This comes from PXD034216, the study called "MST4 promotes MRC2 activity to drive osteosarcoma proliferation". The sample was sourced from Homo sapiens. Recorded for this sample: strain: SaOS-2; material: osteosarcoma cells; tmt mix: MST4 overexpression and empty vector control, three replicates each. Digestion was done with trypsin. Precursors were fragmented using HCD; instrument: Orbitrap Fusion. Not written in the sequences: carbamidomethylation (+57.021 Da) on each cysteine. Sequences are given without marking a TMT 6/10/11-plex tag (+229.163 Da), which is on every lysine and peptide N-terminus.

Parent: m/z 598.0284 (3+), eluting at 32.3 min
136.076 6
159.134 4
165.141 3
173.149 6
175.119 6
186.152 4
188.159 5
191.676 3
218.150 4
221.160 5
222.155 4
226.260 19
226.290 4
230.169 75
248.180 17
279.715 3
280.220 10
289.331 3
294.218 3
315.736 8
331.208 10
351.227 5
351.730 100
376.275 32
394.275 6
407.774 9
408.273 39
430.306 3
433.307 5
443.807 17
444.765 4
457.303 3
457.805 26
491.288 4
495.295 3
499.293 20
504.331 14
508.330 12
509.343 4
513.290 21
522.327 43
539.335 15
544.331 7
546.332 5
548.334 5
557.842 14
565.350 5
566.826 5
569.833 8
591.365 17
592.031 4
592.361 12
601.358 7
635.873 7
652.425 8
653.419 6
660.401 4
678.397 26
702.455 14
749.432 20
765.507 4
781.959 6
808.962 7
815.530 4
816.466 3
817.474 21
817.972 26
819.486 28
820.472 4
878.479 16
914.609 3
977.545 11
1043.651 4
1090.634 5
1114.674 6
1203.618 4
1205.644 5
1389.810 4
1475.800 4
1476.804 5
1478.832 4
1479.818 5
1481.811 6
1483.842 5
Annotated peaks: 376.28 -> y1, 504.33 -> y2, 591.37 -> y3, 678.40 -> y4, 749.43 -> y5, 878.48 -> y6, 977.55 -> y7, 1090.63 -> y8, 1205.64 -> y9, 294.22 -> b1^2+, 702.46 -> b2, 351.73 -> b2^2+, 815.53 -> b3, 408.27 -> b3^2+, 914.61 -> b4, 457.81 -> b4^2+, 1043.65 -> b5, 522.33 -> b5^2+, 1114.67 -> b6, 557.84 -> b6^2+, 601.36 -> b7^2+, 635.87 -> b8-H2O^2+, 592.03 -> parent-H2O^3+, 592.36 -> parent-NH3^3+, 230.17 -> whole tag
Best hit: KDIVEASSQK
P(correct): 99%
Modifications: only the fixed ones | Chemical formula: C70[13C]12H141N16[15N]3O24 | Error: -4.3 ppm | Backbone bonds with an ion: 9 of 9 | Taxon: Homo sapiens | Neutral mass: 1791.063 Da | Order not shown by the fragments: none